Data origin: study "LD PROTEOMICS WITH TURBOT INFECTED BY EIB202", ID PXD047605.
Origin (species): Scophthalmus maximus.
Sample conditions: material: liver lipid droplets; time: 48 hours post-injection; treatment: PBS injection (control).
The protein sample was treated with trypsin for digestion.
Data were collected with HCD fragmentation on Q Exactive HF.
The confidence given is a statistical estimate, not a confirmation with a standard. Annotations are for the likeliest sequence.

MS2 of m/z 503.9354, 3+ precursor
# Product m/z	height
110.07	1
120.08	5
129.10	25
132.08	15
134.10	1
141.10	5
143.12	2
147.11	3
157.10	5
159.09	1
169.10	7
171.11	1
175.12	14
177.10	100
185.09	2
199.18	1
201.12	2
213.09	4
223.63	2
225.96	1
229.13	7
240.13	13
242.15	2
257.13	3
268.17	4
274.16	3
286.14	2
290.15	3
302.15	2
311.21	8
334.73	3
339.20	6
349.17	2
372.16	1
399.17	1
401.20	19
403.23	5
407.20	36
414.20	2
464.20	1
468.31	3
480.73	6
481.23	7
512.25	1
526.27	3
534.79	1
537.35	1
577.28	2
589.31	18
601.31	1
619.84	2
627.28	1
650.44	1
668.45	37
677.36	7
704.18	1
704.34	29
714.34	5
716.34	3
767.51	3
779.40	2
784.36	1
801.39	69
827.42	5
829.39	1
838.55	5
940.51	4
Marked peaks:
Imm-H 110.07
a2 129.10
y1 147.11
b2 157.10
y3 349.17
y4 464.20
y9-NH3^2 526.27
y9^2 534.79
y5 577.28
y11^2 619.84
y12^2 677.36
y6 714.34
y7 827.42
y8 940.51
Sequence: GVDGLQLLHLDSDK
Reliability: fairly confident
Lower-ranked matches: none
Modified residues: none; Molecular formula: C65H108N18O23; Theoretical neutral mass: 1508.7835 Da; Matched intensity: 12%; Bonds covered: 10 of 13; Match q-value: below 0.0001; Observed mass: 1508.784 Da; Residues whose order the peaks leave open: G1-V2, G4-L5, S12-D13